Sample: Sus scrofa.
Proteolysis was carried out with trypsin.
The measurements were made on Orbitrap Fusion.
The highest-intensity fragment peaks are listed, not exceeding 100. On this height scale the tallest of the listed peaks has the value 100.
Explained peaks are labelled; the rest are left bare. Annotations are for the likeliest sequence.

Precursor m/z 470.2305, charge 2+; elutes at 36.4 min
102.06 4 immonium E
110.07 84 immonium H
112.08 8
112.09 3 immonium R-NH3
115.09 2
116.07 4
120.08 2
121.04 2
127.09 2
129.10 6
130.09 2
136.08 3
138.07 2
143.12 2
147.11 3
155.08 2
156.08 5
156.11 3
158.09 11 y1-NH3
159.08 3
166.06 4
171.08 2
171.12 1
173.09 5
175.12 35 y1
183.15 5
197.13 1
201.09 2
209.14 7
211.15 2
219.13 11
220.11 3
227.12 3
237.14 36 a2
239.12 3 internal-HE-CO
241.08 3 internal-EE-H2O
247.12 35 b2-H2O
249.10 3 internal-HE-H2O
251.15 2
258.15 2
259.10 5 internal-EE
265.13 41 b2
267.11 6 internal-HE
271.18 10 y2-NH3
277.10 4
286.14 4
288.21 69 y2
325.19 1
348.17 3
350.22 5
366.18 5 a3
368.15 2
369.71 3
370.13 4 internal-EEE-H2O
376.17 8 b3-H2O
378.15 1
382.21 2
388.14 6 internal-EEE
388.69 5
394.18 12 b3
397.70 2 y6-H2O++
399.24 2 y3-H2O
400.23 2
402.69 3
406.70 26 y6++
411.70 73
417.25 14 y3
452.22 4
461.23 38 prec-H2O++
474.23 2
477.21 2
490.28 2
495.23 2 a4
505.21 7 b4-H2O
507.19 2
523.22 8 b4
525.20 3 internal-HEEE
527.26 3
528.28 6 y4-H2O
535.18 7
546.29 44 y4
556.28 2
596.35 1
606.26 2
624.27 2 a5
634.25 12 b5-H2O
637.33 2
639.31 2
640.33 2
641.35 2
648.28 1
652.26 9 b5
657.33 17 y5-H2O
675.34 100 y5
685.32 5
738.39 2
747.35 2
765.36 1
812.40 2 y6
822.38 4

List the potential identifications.
(fo)-VHEEEIR [probable, 90%]

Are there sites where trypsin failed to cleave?
No.

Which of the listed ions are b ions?
b2, b3, b4 and b5.

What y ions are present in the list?
y1, y2, y3, y4, y5 and y6.